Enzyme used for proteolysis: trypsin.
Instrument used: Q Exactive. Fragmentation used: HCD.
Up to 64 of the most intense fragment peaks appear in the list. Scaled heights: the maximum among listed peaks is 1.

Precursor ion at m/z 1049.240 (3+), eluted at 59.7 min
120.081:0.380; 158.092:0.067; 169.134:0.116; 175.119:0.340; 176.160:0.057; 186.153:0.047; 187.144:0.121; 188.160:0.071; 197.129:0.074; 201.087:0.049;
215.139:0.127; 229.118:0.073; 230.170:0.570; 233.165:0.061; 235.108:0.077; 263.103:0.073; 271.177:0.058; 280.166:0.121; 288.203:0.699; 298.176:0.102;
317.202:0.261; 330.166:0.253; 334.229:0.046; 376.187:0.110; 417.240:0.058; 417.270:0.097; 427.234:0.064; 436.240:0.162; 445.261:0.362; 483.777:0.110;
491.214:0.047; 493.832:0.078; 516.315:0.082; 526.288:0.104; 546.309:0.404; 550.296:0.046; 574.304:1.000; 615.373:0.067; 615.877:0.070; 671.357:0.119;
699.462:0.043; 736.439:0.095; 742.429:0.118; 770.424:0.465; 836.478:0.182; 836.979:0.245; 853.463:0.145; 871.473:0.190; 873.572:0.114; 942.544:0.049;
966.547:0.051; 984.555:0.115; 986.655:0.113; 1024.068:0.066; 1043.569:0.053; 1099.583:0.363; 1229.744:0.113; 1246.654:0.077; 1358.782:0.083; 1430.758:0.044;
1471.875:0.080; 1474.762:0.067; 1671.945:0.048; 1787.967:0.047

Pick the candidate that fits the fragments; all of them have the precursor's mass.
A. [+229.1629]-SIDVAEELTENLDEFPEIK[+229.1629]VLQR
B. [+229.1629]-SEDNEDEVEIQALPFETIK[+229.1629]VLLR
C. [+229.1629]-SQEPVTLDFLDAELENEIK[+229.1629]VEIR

C. Matched b and y ion counts: 2 for A, 3 for B and 24 for C.

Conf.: near certain, 99%
Identified fragments: 120.081 is immonium F | 158.092 is y1-NH3 | 169.134 is internal PV-CO | 175.119 is y1 | 187.144 is internal TL-CO | 197.129 is internal PV | 201.087 is internal AE | 215.139 is internal TL | 229.118 is internal LD | 230.170 is intact tag | 235.108 is internal DF-CO | 263.103 is internal DF | 271.177 is y2-NH3 | 280.166 is internal PVT-H2O | 288.203 is y2 | 298.176 is internal PVT | 317.202 is b1 | 330.166 is internal TLD | 376.187 is internal LDF | 417.270 is a2 | 445.261 is b2 | 491.214 is internal DFLD | 493.832 is y6^2 | 516.315 is y4 | 526.288 is internal PVTLD | 546.309 is a3 | 574.304 is b3 | 615.373 is y8^2 | 615.877 is y8^2 13C | 671.357 is b4 | 699.462 is internal EIK[+229.1629]V | 736.439 is y10^2 | 742.429 is a5 | 770.424 is b5 | 836.478 is y12^2 | 836.979 is y12^2 13C | 853.463 is b6-H2O | 871.473 is b6 | 873.572 is y5 | 966.547 is b7-H2O | 984.555 is b7 | 986.655 is y6 | 1024.068 is y15^2 | 1043.569 is precursor-NH3^3 | 1099.583 is b8 | 1229.744 is y8 | 1246.654 is b9 | 1358.782 is y9 | 1471.875 is y10 | 1474.762 is b11 | 1671.945 is y12